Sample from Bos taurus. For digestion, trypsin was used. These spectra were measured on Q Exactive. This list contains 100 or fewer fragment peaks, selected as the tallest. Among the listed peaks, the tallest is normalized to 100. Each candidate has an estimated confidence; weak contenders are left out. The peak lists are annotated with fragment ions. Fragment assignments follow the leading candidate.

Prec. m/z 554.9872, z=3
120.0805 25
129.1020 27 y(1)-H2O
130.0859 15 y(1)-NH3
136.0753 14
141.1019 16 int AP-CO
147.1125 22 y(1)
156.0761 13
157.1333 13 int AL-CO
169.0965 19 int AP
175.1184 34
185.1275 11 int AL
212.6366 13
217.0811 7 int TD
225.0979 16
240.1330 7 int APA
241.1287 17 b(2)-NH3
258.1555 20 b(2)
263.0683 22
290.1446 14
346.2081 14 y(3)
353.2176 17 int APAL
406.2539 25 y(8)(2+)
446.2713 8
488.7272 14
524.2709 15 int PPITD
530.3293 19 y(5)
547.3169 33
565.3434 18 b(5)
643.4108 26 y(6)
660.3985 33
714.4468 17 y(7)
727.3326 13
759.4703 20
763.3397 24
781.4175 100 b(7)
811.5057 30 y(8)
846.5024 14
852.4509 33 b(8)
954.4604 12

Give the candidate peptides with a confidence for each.
1. TRPPITDAPALALAQK: 0.99

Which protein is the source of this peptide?
Multifunctional protein CAD (CAD, A0AAA9SJJ8), residues 1512 to 1527.

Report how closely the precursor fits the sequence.
The error is -4.0 ppm, given a calculated m/z of 554.9894.